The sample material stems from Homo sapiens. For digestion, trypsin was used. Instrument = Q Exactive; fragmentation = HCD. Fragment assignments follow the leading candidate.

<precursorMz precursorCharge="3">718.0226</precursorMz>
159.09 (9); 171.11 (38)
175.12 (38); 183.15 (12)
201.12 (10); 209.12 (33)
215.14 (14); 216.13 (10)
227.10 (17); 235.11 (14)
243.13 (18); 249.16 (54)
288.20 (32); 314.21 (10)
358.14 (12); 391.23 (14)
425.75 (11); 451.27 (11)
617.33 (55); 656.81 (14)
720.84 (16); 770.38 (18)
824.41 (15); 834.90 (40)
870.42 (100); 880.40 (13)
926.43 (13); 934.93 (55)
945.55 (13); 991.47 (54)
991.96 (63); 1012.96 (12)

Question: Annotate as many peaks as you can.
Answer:
175.12 → y1 +R
288.20 → y2 +L
451.27 → y3 +Y
656.81 → y10++
720.84 → y11++ +Q
770.38 → y12++ +V
834.90 → y13++ +E
870.42 → y14++ +A
934.93 → y15++ +E
991.47 → y16++ +L
171.11 → b2 +AV
215.14 → int(LE-CO)
243.13 → int(LE)

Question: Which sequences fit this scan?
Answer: AVLEAEVQMC[Carbamidomethyl]GELRDYLR
Certainty: confident, 99%

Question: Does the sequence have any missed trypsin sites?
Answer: 1 skipped, after R14.